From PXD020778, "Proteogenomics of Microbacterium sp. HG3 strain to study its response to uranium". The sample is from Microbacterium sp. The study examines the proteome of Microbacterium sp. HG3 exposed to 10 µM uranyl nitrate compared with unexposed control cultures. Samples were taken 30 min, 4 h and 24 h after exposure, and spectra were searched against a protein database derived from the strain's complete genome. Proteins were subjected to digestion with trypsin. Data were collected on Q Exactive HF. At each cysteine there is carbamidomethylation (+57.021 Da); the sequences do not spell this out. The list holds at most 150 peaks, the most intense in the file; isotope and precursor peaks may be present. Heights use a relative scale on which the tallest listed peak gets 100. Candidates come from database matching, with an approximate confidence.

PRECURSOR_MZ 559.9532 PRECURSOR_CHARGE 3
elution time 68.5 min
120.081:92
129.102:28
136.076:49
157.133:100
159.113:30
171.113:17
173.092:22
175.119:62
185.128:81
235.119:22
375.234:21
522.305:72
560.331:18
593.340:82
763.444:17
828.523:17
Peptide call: ALATAGDDAEAVAFVTR
Chance of being right: 90%
Mods: none | Theoretical neutral mass: 1676.8370 Da | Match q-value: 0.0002 | Observed mass: 1676.838 Da | Order not fixed by the main ion series: A1-L2, A3-E10, A11-V12, V15-T16
Matched peaks: y1 +R = 175.12, y3 +VT = 375.23, y4 +F = 522.31, y5 +A = 593.34, y7 +AV = 763.44, b2 +AL = 185.13, a2 = 157.13, int AV = 171.11, int AT = 173.09, imm(F) = 120.08